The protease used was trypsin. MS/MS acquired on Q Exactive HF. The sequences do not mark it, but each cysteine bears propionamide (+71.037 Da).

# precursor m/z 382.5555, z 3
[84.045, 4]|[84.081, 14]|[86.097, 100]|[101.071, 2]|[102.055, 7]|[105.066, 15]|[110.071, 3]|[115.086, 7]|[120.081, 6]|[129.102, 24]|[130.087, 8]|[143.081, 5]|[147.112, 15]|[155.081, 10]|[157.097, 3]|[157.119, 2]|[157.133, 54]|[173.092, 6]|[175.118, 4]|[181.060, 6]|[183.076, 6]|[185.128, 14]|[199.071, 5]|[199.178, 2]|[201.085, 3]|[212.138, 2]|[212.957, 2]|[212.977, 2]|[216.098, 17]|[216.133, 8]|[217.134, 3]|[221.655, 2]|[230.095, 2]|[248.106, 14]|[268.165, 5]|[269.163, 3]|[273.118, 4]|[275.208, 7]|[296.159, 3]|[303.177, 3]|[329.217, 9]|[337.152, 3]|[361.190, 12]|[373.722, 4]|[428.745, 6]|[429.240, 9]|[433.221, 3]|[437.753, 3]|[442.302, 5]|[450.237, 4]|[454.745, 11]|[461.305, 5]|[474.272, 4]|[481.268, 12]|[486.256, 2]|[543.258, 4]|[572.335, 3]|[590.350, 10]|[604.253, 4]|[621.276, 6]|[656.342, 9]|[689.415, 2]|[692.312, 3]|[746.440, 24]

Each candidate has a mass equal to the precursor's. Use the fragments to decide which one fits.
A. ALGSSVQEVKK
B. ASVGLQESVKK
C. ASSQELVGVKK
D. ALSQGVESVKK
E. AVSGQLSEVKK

(D)
Matched b and y ions per candidate: 4 for A, 4 for B, 2 for C, 10 for D and 3 for E.

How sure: 0.99
Explained peaks: 147.112 (y1+) | 275.208 (y2+) | 461.305 (y4+) | 590.350 (y5+) | 689.415 (y6+) | 746.440 (y7+) | 373.722 (y7++) | 437.753 (y8++) | 481.268 (y9++) | 185.128 (b2+) | 129.102 (y1-H2O+) | 130.087 (y1-NH3+) | 572.335 (y5-H2O+) | 428.745 (y8-H2O++) | 429.240 (y8-NH3++) | 157.133 (a2+) | 157.097 (int. GV) | 216.098 (int. SQ) | 273.118 (int. SQG) | 84.045 (imm(E-H2O)) | 84.081 (imm(K-NH3)) | 86.097 (imm(L/I)) | 101.071 (imm(Q)) | 102.055 (imm(E))